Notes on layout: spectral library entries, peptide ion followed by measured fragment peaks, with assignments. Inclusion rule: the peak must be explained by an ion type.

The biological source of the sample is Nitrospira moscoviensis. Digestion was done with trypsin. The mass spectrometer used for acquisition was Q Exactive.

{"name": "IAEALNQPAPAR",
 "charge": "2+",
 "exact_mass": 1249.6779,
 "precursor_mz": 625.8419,
 "ions": [[101.07, 100, "immonium Q"], [102.05, 98, "immonium E"], [112.09, 92, "immonium R-17"], [157.13, 546, "a2"], [175.12, 450, "y1"], [185.13, 682, "b2"], [272.12, 394, "internal-AEA"], [314.17, 166, "b3"], [326.18, 121, "y3-17"], [343.21, 254, "y3"], [385.21, 242, "b4"], [511.30, 999, "y5"], [639.35, 148, "y6"], [753.40, 597, "y7"]]}
Assignment confidence: 99%

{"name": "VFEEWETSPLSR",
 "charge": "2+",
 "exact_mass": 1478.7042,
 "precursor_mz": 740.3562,
 "ions": [[120.08, 796, "immonium F"], [159.09, 243, "immonium W"], [175.12, 165, "y1"], [219.15, 999, "a2"], [231.09, 67, "internal-ET"], [247.14, 653, "b2"], [249.12, 89, "internal-FE-28"], [259.09, 111, "internal-EE"], [277.12, 195, "internal-FE"], [316.13, 91, "internal-EW"], [376.18, 190, "b3"], [406.16, 150, "internal-FEE"], [427.16, 103, "internal-EEW-18"], [445.17, 70, "internal-EEW"], [455.26, 125, "y4-17"], [472.29, 350, "y4"], [505.23, 95, "b4"], [542.29, 80, "y5-17"], [559.31, 257, "y5"], [660.36, 465, "y6"], [789.40, 582, "y7"], [975.49, 499, "y8"]]}
Assignment confidence: 99%